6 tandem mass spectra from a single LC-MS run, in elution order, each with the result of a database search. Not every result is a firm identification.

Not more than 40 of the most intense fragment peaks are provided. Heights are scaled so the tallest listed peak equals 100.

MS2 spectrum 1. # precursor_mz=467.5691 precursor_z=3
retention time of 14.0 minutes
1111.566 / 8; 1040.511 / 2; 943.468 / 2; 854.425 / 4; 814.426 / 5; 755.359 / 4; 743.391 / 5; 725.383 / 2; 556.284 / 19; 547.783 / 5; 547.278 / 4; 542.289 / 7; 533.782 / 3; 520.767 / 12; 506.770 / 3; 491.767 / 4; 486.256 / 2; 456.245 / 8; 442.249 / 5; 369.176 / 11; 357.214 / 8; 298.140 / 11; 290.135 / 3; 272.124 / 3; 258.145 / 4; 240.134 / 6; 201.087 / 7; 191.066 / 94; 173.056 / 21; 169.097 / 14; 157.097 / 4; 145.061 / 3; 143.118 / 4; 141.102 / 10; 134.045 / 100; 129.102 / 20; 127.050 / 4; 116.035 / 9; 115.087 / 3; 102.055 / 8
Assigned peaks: 134.05 y1, 191.07 y2, 290.14 y3, 258.15 b2, 357.21 b3, 743.39 b6, 456.25 b8²⁺, 520.77 b9²⁺, 1111.57 b10, 556.28 b10²⁺, 116.04 y1-H2O, 173.06 y2-H2O, 272.12 y3-H2O, 240.13 b2-H2O, 725.38 b6-H2O, 547.28 b10-H2O²⁺, 129.10 internal VG-CO, 141.10 internal PA-CO, 157.10 internal VG, 169.10 internal PA, 201.09 internal AE, 298.14 internal EPA, 369.18 internal PAEA, 486.26 internal EVKE, 102.06 imm. E, 547.78 b10-H2O²⁺+i
Peptide: KEVKEEPAEAVGD (very high)
Mods: none

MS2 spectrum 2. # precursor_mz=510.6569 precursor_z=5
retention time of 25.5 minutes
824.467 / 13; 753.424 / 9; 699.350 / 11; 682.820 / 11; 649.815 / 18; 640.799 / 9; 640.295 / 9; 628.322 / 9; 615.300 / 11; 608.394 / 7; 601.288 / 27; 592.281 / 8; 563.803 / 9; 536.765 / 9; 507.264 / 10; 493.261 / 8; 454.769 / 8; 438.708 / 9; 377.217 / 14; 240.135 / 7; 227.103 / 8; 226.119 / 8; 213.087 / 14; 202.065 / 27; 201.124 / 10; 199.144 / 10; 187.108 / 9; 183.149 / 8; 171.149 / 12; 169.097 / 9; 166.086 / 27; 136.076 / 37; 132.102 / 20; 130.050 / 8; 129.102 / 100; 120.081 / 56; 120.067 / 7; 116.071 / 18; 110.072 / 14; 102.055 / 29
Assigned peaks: nothing assigned
Peptide: unassigned

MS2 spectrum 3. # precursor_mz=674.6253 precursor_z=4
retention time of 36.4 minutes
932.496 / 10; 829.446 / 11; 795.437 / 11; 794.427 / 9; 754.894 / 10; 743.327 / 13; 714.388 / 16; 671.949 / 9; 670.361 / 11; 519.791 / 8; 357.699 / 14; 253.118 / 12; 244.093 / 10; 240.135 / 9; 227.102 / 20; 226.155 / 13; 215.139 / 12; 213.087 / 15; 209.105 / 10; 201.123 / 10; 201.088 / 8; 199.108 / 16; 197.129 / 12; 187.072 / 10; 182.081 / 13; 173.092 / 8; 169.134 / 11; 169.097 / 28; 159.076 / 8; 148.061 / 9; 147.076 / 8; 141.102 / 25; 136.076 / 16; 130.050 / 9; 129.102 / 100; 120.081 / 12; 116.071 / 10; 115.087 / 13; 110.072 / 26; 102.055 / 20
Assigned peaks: 148.06 y1, 714.39 y6, 357.70 y6²⁺, 519.79 y9²⁺, 795.44 b7, 932.50 b8, 829.45 b15²⁺, 130.05 y1-H2O, 102.06 imm. E, 110.07 imm. H
Peptide: LRVAPEEHPTLLTEAPLNPKANRE (high)
Mods: none

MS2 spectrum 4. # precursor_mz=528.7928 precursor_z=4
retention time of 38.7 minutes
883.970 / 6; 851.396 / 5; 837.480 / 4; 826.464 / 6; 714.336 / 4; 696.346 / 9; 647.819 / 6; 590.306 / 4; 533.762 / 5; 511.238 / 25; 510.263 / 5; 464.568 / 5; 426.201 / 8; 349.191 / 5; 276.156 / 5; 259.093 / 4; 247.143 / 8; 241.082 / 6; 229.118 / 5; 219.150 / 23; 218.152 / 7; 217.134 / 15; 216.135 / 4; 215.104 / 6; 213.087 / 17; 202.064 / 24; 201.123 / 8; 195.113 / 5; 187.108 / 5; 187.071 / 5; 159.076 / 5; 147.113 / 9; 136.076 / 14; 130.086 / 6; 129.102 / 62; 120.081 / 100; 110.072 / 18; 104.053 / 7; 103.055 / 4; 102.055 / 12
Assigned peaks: 276.16 y2, 826.46 y14²⁺, 883.97 y15²⁺, 247.14 b2, 219.15 a2, 102.06 imm. E, 104.05 imm. M, 120.08 imm. F, 136.08 imm. Y
Peptide: FVVDADEMYLKGKLVKKE (low)

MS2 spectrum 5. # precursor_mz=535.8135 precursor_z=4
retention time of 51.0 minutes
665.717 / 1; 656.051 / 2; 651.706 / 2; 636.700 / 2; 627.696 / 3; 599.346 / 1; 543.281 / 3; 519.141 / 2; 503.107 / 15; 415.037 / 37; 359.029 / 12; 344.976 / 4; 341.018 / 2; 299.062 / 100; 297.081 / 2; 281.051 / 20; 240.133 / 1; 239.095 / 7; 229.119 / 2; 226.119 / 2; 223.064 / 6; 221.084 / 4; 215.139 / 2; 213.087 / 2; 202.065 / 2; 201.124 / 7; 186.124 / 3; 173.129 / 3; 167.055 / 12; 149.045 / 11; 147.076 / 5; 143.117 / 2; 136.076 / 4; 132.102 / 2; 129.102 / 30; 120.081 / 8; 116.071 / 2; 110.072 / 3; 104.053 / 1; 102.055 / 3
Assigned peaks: 147.08 y2, 599.35 b6, 543.28 b10²⁺, 627.70 b17³⁺, 129.10 a2, 102.06 imm. E
Peptide: VGKADKEIEDLKIKVVDLAG (low)

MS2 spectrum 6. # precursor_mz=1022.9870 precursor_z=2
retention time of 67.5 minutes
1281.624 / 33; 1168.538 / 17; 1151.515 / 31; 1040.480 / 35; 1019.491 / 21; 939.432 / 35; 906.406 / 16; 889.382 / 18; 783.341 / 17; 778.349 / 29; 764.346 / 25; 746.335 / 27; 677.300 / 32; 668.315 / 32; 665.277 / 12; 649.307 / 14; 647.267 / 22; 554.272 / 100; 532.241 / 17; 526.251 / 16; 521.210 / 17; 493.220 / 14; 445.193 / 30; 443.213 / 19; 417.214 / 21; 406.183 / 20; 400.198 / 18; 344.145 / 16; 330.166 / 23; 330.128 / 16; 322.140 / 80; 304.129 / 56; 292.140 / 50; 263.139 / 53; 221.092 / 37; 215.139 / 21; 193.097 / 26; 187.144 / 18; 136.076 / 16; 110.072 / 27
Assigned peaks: 263.14 y2, 400.20 y3, 554.27 y5, 668.32 y6, 783.34 y7, 939.43 y9, 1040.48 y10, 1168.54 y11, 1281.62 y12, 221.09 b2, 322.14 b3, 665.28 b6, 764.35 b7, 1151.52 y11-NH3, 304.13 b3-H2O, 417.21 b4-H2O, 532.24 b5-H2O, 647.27 b6-H2O, 746.34 b7-H2O, 193.10 a2, 187.14 internal TL-CO, 215.14 internal TL, 292.14 internal PGH, 330.13 internal DDV, 330.17 internal TLD, 344.15 internal LDD, 406.18 internal NPGH, 443.21 internal LDDV, 445.19 internal TLDD, 110.07 imm. H, 136.08 imm. Y
Peptide: GYTLDDVIQTGVDNPGHPF (very high)
Mods: none

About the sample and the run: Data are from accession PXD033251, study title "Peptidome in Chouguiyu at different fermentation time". Species: Siniperca chuatsi. The study profiles the peptidome of Chouguiyu, a traditional fermented mandarin fish, after 0, 4 and 8 days of fermentation, with three samples per time point. It aims to identify ACE inhibitory peptides, their precursor proteins, and the microbes whose proteases may form them. Fish homogenised in 0.01 M HCl, ethanol precipitation of protein, desalting, lyophilisation, Oasis HLB and MCX cleanup; Easy-nLC 1200 C18 90 min gradient, Q Exactive HF-X positive mode, m/z 350-1500, data-dependent top-20 MS/MS. Experimental condition: material: fermented fish (Chouguiyu); treatment: spontaneous fermentation; time: 8 days fermentation; extract: peptide extract (0.01 M HCl, ethanol deproteinised). Peptides analyzed as is, no protease digest. Ions fragmented via HCD.